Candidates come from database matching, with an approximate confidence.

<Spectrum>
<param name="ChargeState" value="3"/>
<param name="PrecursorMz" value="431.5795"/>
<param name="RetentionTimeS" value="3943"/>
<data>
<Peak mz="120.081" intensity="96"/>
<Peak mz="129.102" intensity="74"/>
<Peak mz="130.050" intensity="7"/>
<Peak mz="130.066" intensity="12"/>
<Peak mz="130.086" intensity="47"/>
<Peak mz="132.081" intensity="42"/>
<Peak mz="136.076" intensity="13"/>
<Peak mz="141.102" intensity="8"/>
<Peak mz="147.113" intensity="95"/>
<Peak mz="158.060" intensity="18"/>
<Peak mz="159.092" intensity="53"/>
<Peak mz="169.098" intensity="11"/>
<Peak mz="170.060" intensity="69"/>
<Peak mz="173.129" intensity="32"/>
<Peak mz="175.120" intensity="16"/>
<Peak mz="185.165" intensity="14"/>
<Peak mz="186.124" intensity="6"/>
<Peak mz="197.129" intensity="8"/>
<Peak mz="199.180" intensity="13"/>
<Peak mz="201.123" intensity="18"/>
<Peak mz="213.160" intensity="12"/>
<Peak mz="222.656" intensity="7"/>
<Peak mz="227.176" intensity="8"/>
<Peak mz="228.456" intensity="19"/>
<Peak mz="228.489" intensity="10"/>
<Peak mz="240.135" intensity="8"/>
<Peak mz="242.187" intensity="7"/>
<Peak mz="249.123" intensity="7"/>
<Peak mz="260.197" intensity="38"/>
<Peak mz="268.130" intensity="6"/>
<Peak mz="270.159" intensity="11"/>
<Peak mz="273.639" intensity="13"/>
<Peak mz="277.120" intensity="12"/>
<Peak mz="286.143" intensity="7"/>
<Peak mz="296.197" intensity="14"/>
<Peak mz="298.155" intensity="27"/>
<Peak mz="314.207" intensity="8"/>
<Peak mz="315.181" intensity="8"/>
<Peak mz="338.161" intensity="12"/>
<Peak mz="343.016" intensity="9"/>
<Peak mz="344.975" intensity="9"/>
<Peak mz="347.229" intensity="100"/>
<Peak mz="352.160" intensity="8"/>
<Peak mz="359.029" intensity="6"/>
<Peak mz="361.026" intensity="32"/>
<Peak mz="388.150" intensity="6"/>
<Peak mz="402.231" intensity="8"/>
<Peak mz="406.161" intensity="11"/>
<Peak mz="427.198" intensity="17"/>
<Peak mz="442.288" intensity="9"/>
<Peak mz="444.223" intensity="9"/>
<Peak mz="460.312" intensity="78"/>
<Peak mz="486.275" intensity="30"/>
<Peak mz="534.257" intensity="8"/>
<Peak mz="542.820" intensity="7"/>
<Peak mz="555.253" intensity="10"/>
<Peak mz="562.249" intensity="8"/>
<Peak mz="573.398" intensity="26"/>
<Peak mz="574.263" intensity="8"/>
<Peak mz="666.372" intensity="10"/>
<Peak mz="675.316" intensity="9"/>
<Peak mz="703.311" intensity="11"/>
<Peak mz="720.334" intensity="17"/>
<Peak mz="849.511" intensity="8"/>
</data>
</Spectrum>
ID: WKEFEIISLK
Probability correct: 99%
Calculated mass: 1291.7176 Da
Precursor error: -0.7 ppm
Matched intensity: 65%
Backbone bonds with an ion: 7 of 9
Protein: Nesprin-2 (SYNE2, Q8WXH0)
Position in protein: 1170-1179
Protein's organism: Homo sapiens
Observed mass: 1291.717 Da
Fragment assignments: 120.081 = Imm-F, 129.102 = y1-H2O, 130.086 = y1-NH3, 147.113 = y1, 159.092 = Imm-W, 173.129 = int(IS-CO), 199.180 = int(II-CO), 201.123 = int(IS), 227.176 = int(II), 242.187 = y2-H2O, 249.123 = int(EF-CO), 260.197 = y2, 277.120 = int(EF), 296.197 = int(IIS-H2O), 298.155 = b2-NH3, 314.207 = int(IIS), 315.181 = b2, 347.229 = y3, 352.160 = b5-NH3++, 388.150 = int(EFE-H2O), 406.161 = int(EFE), 427.198 = b3-NH3, 444.223 = b3, 460.312 = y4, 534.257 = int(KEFE), 573.398 = y5, 574.263 = b4-NH3, 703.311 = b5-NH3, 720.334 = b5, 849.511 = y7

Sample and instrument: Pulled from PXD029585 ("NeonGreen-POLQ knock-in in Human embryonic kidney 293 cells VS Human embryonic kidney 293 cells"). Source organism: Homo sapiens. Recorded for this sample: strain: HEK-293T; material: nuclear extract; extract: mNeonGreen-Trap immunoprecipitation. The proteins were cleaved with trypsin. Fragmentation by HCD; spectra measured on Orbitrap Exploris 480.